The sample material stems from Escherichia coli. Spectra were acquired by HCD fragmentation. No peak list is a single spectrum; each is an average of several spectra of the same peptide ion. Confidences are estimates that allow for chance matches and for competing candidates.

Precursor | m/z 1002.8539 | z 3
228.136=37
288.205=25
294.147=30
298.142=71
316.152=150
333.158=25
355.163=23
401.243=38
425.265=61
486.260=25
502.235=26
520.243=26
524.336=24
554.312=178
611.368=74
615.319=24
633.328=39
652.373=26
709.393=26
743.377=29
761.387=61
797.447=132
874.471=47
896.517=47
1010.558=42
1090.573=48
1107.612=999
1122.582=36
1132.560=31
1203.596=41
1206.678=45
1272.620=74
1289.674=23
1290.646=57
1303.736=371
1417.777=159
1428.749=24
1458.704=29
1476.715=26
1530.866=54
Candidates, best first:
* LSDLGFQIEEASWLNPVPNVWSVHIR [firm, 99%]
Elemental formula: C139H208N36O39
Calculated mass: 3005.5399 Da
Matched intensity: 91%
Annotation: {"1107.612": "y9", "1303.736": "y11", "554.312": "y9^2", "1417.777": "y12", "316.152": "b3", "797.447": "y6", "1272.620": "b12-H2O", "611.368": "y5", "298.142": "b3-H2O", "761.387": "b7", "425.265": "y3", "1530.866": "y13", "874.471": "b8", "896.517": "y7", "1206.678": "y10", "1010.558": "y8", "1203.596": "b11", "633.328": "b6", "228.136": "internal LN", "1132.560": "b10", "1458.704": "b13-H2O", "743.377": "b7-H2O", "652.373": "y11^2", "1476.715": "b13", "709.393": "y12^2", "486.260": "b5", "288.205": "y2", "333.158": "internal GFQ", "615.319": "b6-H2O", "524.336": "y4", "1289.674": "y22^2"}